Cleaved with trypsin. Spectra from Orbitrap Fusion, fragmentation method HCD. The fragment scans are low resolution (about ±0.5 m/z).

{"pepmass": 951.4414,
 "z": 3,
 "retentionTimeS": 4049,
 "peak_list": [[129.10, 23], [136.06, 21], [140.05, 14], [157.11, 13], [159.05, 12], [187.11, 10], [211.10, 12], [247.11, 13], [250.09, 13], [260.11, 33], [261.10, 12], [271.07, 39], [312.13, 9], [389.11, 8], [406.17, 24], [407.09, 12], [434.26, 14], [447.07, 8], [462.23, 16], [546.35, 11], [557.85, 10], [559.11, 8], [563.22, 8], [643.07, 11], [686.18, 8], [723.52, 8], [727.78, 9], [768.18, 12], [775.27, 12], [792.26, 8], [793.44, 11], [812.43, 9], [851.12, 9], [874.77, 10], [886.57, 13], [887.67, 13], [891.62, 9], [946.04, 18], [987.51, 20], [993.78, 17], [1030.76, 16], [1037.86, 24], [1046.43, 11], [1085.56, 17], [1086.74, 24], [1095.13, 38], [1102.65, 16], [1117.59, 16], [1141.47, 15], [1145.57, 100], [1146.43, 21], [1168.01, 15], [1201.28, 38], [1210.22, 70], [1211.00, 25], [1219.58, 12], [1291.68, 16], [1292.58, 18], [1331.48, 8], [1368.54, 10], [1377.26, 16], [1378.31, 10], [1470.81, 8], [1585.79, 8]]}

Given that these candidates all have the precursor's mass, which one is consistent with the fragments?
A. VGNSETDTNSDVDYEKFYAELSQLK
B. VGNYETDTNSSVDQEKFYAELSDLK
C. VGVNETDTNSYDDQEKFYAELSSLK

Pick B, VGNYETDTNSSVDQEKFYAELSDLK.

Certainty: secure
Fragment matches: a2 or y1-18 129.10, Y immonium 136.06, b2 157.11, y2 260.11, b3 271.07, a4 406.17, b4 434.26, y4 462.23, b5 563.22, y7 775.27, y13^2+ 793.44, y15^2+ 886.57, y18^2+ 1037.86, y9 1085.56, y19^2+ 1095.13, y20^2+ 1145.57, y21-18^2+ 1201.28, y21^2+ 1210.22, y22^2+ 1291.68, y24^2+ 1377.26, y12 1470.81, y13 1585.79